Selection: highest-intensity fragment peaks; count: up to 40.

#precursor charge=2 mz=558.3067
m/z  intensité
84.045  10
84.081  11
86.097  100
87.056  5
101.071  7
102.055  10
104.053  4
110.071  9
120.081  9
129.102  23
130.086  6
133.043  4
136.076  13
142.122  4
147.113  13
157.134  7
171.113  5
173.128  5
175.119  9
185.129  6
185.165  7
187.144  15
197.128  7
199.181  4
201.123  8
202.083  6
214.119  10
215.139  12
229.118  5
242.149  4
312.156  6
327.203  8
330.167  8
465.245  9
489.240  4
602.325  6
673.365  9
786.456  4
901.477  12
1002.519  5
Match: LTDLALNNNK
Posterior probability: 99%
Mods: none
Chemical formula: C47H82N14O17
Monoisotopic mass: 1114.5982 Da
Precursor error: +0.5 ppm
Bond coverage: 7 of 9
Measured neutral mass: 1114.599 Da
Annotation: 147.11 -> y(1); 489.24 -> y(4); 602.33 -> y(5); 673.37 -> y(6); 786.46 -> y(7); 901.48 -> y(8); 1002.52 -> y(9); 215.14 -> b(2); 330.17 -> b(3); 129.10 -> y(1)-H2O; 130.09 -> y(1)-NH3; 197.13 -> b(2)-H2O; 312.16 -> b(3)-H2O; 187.14 -> a(2); 157.13 -> int. LA-CO; 185.13 -> int. LA; 201.12 -> int. DL-CO; 229.12 -> int. DL; 84.08 -> imm(K-NH3); 86.10 -> imm(L/I); 87.06 -> imm(N)

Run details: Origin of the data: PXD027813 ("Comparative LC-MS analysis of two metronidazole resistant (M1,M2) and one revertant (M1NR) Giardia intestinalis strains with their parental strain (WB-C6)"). This one is from Giardia lamblia ATCC 50803. Protease used: trypsin. Tandem mass spectra were obtained on Q Exactive Plus by means of HCD fragmentation.